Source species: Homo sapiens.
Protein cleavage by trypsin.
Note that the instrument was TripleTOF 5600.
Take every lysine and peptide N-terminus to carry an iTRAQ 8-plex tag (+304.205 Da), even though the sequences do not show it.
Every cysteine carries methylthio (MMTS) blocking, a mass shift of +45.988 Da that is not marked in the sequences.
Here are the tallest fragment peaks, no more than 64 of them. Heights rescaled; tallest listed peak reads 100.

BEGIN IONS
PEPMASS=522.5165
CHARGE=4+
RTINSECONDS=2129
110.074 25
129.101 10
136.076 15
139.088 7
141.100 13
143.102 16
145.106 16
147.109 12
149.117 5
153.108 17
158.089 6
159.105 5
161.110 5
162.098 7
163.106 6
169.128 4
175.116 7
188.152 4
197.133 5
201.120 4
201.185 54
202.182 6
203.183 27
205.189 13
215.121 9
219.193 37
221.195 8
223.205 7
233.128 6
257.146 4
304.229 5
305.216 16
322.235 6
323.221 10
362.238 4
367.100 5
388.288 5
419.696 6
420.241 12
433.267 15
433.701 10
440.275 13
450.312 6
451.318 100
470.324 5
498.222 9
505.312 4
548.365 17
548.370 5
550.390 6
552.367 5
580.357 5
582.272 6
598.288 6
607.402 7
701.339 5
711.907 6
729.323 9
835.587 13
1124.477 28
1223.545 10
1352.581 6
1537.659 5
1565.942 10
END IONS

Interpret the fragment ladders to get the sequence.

The uncharged mass of the precursor at m/z 522.5165 (4+) is 2086.037 Da.

Take water plus a proton (19.018) as the start and read the y series from the C-terminus:
y1 451.318: +432.300 = K(+304.21)
y2 550.390: +99.072 = V
y3 607.402: +57.012 = G
Gap from the last y ion to MH+: 1479.64 = a gap (residues unknown)

b series, reading in from the N-terminus, initial value a proton (1.007):
b1 433.267: +432.260 = Q with the terminal +304.21
b2 582.272: +149.005 = C(+45.99)
b3 729.323: +147.051 = F
b? 1124.477: +395.154 = a gap (residues unknown)
b? 1223.545: +99.068 = V
b? 1352.581: +129.036 = E
b? 1537.659: +185.078 = a gap that may be A + N, or G + Q (this step gives no order)
Subtracting water and the last b ion from MH+: 531.37 = a gap that may be K(+304.21) + V (this step gives no order)

b 1352.581 plus y 607.402 differs from the neutral mass plus two protons by 128.07 = Q

From these steps alone: QCF<395.154>VEQGVK.

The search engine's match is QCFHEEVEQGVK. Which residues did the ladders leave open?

HEE weighs 395.144, for the gap of 395.154.
Total: 2086.044 Da calculated, 2086.037 Da from the precursor.

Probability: 0.99
Assigned peaks: immonium H = 110.074, b1 = 433.267, b4^2 = 433.701, y1 = 451.318, b5^2 = 498.222, y2 = 550.390, b2 = 582.272, y3 = 607.402, a3 = 701.339, b3 = 729.323, b6 = 1124.477, b7 = 1223.545, b8 = 1352.581, b10 = 1537.659